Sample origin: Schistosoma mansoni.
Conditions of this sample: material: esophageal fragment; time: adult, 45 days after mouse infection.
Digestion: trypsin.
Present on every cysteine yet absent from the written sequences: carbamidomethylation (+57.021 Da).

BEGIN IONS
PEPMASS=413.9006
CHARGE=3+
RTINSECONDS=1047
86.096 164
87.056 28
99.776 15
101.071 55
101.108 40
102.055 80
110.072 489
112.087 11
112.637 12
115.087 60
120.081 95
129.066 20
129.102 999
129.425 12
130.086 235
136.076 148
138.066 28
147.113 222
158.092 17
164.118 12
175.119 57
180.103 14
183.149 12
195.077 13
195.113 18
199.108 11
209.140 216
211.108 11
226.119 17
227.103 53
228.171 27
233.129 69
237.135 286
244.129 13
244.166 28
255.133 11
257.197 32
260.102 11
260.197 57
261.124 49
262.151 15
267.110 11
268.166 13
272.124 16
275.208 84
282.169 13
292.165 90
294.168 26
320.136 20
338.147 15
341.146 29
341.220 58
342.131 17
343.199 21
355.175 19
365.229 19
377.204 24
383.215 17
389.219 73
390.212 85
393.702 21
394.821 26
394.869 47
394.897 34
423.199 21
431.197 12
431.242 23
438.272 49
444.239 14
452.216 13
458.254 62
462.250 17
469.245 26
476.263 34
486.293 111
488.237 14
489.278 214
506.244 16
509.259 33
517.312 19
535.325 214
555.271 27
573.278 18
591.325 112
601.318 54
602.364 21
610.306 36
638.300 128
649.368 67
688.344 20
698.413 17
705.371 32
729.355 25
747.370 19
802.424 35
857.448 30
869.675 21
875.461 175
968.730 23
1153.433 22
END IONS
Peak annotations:
mz,ion
129.10,y1-18
110.07,imm(H)
237.14,b2
130.09,y1-17
147.11,y1
209.14,a2
535.33,y4
875.46,y7
136.08,imm(Y)
591.33,b5
275.21,y2
102.06,imm(E)
389.22,internal PYK
649.37,y5
438.27,y3
101.11,imm(K)
802.42,b7
257.20,y2-18
705.37,b6
857.45,y7-18
341.15,internal PEN
87.06,imm(N)
729.36,internal PENPYK
688.34,b6-17
365.23,b3
517.31,y4-18
268.17,y4^2
Shortlist:
#1 HVKPENPYKK - 0.99
PTMs: none
Explained intensity: 60%
Bonds covered: 7 of 9
Protein match: Putative titin (G4V6G9)
Location: 673-682
Organism: Schistosoma mansoni
Order taken from the database: H1-V2, P4-E5